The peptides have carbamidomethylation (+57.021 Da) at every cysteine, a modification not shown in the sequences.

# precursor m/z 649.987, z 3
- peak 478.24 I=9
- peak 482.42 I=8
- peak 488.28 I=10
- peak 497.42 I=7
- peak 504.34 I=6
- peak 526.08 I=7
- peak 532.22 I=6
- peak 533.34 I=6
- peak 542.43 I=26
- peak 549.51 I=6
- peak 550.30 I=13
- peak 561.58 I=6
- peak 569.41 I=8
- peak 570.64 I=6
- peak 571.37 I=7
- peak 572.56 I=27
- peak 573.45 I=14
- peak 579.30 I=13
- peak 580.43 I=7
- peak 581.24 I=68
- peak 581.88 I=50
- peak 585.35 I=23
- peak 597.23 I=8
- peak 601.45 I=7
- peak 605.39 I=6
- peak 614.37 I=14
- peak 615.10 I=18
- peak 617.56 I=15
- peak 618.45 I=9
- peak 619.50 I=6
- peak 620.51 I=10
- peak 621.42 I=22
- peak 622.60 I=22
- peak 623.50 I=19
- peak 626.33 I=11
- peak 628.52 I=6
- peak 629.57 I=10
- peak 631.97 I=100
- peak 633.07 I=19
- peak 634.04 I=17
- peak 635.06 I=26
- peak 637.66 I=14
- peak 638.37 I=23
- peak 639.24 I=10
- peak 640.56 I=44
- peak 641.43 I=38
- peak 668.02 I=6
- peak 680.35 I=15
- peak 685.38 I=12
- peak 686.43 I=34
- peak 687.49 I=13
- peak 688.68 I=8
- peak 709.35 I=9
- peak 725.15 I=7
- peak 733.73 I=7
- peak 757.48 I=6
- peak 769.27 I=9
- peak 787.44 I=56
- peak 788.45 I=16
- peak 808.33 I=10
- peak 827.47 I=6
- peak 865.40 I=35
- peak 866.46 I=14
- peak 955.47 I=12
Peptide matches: {"VKDTEITPAQGQTTDSEK": "99%"}
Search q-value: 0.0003; Measured neutral mass: 1946.939 Da; Residues the ladder does not order: V1-I6, P8-A9, D15-K18
Labelled peaks:
- peak 478.24 I=9 "y4"
- peak 482.42 I=8 "?"
- peak 488.28 I=10 "?"
- peak 497.42 I=7 "y9^2+"
- peak 504.34 I=6 "?"
- peak 526.08 I=7 "?"
- peak 532.22 I=6 "?"
- peak 533.34 I=6 "?"
- peak 542.43 I=26 "b10^2+"
- peak 549.51 I=6 "?"
- peak 550.30 I=13 "?"
- peak 561.58 I=6 "?"
- peak 569.41 I=8 "?"
- peak 570.64 I=6 "?"
- peak 571.37 I=7 "?"
- peak 572.56 I=27 "?"
- peak 573.45 I=14 "?"
- peak 579.30 I=13 "y5"
- peak 580.43 I=7 "?"
- peak 581.24 I=68 "y11^2+"
- peak 581.88 I=50 "?"
- peak 585.35 I=23 "?"
- peak 597.23 I=8 "?"
- peak 601.45 I=7 "?"
- peak 605.39 I=6 "?"
- peak 614.37 I=14 "?"
- peak 615.10 I=18 "?"
- peak 617.56 I=15 "?"
- peak 618.45 I=9 "?"
- peak 619.50 I=6 "?"
- peak 620.51 I=10 "?"
- peak 621.42 I=22 "?"
- peak 622.60 I=22 "?"
- peak 623.50 I=19 "?"
- peak 626.33 I=11 "?"
- peak 628.52 I=6 "?"
- peak 629.57 I=10 "?"
- peak 631.97 I=100 "y12^2+"
- peak 633.07 I=19 "?"
- peak 634.04 I=17 "?"
- peak 635.06 I=26 "b12^2+"
- peak 637.66 I=14 "?"
- peak 638.37 I=23 "?"
- peak 639.24 I=10 "?"
- peak 640.56 I=44 "?"
- peak 641.43 I=38 "?"
- peak 668.02 I=6 "?"
- peak 680.35 I=15 "y6"
- peak 685.38 I=12 "b13^2+"
- peak 686.43 I=34 "b6"
- peak 687.49 I=13 "b6 M+1"
- peak 688.68 I=8 "?"
- peak 709.35 I=9 "?"
- peak 725.15 I=7 "?"
- peak 733.73 I=7 "?"
- peak 757.48 I=6 "?"
- peak 769.27 I=9 "?"
- peak 787.44 I=56 "b7"
- peak 788.45 I=16 "b7 M+1"
- peak 808.33 I=10 "y7"
- peak 827.47 I=6 "?"
- peak 865.40 I=35 "y8"
- peak 866.46 I=14 "?"
- peak 955.47 I=12 "b9"

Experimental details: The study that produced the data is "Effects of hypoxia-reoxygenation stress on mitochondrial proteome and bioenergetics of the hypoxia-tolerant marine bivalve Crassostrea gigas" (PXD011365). Source species: Magallana gigas. The sample: material: gill mitochondria; extract: phosphoprotein-enriched mitochondrial proteins. Digested with trypsin. The experiment used CID for fragmentation. Low-resolution MS/MS; allow 0.5 m/z on fragment masses.